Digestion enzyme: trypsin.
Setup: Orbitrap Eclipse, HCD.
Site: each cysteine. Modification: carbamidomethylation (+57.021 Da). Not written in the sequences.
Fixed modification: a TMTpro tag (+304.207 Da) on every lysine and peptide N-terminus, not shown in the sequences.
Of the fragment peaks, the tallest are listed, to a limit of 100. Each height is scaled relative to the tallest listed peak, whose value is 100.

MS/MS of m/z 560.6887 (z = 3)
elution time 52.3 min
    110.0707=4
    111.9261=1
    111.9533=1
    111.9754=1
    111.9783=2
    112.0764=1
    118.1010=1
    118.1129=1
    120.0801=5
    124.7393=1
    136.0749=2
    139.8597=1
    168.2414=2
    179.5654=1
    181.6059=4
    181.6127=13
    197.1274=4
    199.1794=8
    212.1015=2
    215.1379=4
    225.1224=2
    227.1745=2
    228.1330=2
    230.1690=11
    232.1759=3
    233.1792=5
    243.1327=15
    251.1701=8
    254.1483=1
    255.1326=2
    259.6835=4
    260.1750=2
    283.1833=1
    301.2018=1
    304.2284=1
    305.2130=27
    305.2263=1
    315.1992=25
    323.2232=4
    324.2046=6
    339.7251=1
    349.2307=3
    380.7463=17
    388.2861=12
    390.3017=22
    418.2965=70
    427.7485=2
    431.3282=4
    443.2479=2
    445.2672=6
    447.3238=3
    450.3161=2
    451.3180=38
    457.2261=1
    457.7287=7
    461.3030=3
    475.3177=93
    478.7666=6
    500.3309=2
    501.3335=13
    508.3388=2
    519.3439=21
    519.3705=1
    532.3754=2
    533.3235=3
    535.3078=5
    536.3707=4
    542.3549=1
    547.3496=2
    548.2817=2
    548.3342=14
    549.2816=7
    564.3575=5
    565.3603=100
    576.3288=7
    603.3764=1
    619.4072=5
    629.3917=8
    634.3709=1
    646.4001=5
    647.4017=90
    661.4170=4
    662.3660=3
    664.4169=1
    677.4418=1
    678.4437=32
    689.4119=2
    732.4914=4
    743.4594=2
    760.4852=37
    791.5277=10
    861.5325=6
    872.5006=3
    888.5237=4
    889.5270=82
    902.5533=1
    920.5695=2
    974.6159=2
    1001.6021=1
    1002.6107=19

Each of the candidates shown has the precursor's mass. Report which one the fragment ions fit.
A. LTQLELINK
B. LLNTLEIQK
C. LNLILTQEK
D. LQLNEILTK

A fits best. Totals of matched b and y ions: 13 for A, 2 for B, 2 for C and 2 for D.

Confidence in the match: secure
Explained peaks:
internal LI-CO	199.18
internal LE-CO	215.14
internal LE-H2O	225.12
internal LI	227.17
internal IN	228.13
internal LE	243.13
y2(2+)	283.18
tag ion	305.21
y3(2+)	339.73
a1	390.30
b1	418.30
y1	451.32
b2-H2O	501.33
b2	519.34
y2-H2O	547.35
y2-NH3	548.33
y2	565.36
a3	619.41
b3-H2O	629.39
b3	647.40
y3-NH3	661.42
y3	678.44
a4	732.49
b4-NH3	743.46
b4	760.49
y4	791.53
a5	861.53
b5-NH3	872.50
b5	889.53
y5-H2O	902.55
y5	920.57
a6	974.62
b6	1002.61